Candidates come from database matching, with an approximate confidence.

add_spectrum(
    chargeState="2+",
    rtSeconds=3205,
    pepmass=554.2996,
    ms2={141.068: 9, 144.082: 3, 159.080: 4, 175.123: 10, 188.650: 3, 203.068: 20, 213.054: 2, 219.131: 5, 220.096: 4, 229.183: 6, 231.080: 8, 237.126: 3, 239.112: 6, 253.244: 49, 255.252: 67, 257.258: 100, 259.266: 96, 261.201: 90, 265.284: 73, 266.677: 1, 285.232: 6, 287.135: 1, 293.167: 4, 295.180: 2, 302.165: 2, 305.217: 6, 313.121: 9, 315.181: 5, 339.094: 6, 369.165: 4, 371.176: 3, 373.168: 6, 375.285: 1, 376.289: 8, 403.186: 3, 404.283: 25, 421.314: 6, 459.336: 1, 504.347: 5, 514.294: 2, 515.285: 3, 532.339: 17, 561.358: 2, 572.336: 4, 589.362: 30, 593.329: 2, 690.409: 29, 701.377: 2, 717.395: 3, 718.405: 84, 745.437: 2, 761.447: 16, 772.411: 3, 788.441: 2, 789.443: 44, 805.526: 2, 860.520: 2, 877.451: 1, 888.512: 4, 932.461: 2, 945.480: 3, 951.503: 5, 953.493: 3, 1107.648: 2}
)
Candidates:
1. [TMTpro]-VQGEAVSN (prob. 0.98)
PTMs: a TMTpro tag on the N-terminus
Elemental formula: C40[13C]7H79N11[15N]2O17
Theoretical neutral mass: 1106.5892 Da
Precursor error: -4.1 ppm
Backbone bonds with an ion: 6 of 7
Observed mass: 1106.585 Da
Peptide ends: one end was not made by the enzyme
Interpreted peaks: [(718.405, "b4"), (789.443, "b5"), (589.362, "b3"), (690.409, "a4"), (404.283, "b1"), (203.068, "y2-NH3"), (532.339, "b2"), (761.447, "a5"), (376.289, "a1"), (373.168, "y4-NH3"), (305.217, "intact tag"), (504.347, "a2"), (888.512, "b6"), (572.336, "b3-NH3"), (220.096, "y2"), (772.411, "b5-NH3"), (701.377, "b4-NH3"), (860.520, "a6")]

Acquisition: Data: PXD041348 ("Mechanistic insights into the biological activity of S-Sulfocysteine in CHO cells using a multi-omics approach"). Taxonomy: Cricetulus griseus. Sample details: run type: fraction series; strain: CHO-K1 GS; material: cells; extract: tryptic peptides, high pH reversed-phase fraction; fraction: fraction 1. Digestion was done with trypsin. Source instrument: timsTOF Pro.